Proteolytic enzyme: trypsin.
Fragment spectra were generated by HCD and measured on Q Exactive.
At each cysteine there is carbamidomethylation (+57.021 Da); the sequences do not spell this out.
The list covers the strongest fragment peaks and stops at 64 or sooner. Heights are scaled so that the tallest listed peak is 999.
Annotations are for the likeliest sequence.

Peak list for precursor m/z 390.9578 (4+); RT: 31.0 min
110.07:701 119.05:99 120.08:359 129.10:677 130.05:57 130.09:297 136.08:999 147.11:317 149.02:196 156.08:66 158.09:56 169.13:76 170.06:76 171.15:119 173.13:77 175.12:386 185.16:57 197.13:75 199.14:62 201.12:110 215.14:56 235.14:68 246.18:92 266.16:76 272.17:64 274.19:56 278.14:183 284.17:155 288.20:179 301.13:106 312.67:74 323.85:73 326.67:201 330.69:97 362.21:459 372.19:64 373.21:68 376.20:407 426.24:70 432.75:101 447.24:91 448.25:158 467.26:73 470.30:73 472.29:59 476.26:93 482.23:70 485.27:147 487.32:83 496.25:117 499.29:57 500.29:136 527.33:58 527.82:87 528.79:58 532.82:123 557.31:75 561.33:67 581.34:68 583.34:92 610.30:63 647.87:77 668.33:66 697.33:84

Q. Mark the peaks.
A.
y1 +K 147.11
y2 +H 284.17
y3 +Y 447.24
y4 +Y 610.30
y5 +S 697.33
b5(2+) 278.14
b6(2+) +P 326.67
b7(2+) +V 376.20
b8(2+) +L 432.75
b9(2+) +S 476.26
y1-H2O 129.10
y1-NH3 130.09
y2-H2O 266.16
b9-H2O(2+) 467.26
int(PV-CO) 169.13
int(LS-CO) 173.13
int(PV) 197.13
int(LS) 201.12
int(YH) 301.13
imm H 110.07
imm F 120.08
imm Y 136.08

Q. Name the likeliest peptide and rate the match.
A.
- HGGRFPVLSYYHK | 99%

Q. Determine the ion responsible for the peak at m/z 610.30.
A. The ion at m/z 610.30 is y4, corresponding to the last 4 residues (YYHK), charge 1+.

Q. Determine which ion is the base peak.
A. m/z 136.08 represents imm Y, namely the immonium ion of tyrosine.